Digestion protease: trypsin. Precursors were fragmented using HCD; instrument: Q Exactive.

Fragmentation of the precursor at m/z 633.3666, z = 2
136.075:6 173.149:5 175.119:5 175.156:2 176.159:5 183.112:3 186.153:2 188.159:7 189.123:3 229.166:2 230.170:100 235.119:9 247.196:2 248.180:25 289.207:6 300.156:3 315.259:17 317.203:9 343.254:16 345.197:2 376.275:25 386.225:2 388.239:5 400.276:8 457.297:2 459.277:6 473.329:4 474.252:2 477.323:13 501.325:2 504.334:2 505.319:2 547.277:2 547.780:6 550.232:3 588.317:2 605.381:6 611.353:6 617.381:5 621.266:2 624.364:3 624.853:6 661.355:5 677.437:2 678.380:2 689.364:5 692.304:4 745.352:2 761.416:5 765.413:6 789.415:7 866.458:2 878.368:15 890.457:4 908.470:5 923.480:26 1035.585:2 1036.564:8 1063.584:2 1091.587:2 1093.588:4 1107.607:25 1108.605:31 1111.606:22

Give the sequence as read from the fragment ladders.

Precursor neutral mass is 1264.719 Da (m/z 633.3666, charge state 2+).

y ladder, read from the C-terminal end, beginning with water plus a proton (19.018):
y1 376.275: +357.257 = K(+229.16)
y2 477.323: +101.048 = T
y3 605.381: +128.058 = Q
y4 765.413: +160.032 = C(+57.02)
y5 866.458: +101.045 = T
y6 923.480: +57.022 = G
Gap between the last y ion and the whole peptide (MH+): 342.25 = L/I with the terminal +229.16

With a proton (1.007) as the starting point, the b ladder from the N-terminus reads:
b1 343.254: +342.247 = L/I with the terminal +229.16
b2 400.276: +57.022 = G
b3 501.325: +101.049 = T
b4 661.355: +160.030 = C(+57.02)
b5 789.415: +128.060 = Q
b6 890.457: +101.042 = T
How far from the last b ion to MH+ minus water? 357.26 = K(+229.16)

matched_peptide = (+229.16)-IGTC(+57.02)QTK(+229.16); calculated_mass = 1264.722 Da. The steps do not tell L from I, so the letters chosen there are not shown by the ladders.

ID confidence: 0.90
Not ruled out: (+229.16)-LGTC(+57.02)QTK(+229.16), 0.05
Explained peaks (top candidate): 230.170 [whole tag], 315.259 [a1], 343.254 [b1], 376.275 [y1], 400.276 [b2], 473.329 [a3], 477.323 [y2], 501.325 [b3], 605.381 [y3], 624.364 [parent-18(2+)], 624.853 [parent-17(2+)], 661.355 [b4], 761.416 [a5], 765.413 [y4], 789.415 [b5], 866.458 [y5], 890.457 [b6], 923.480 [y6]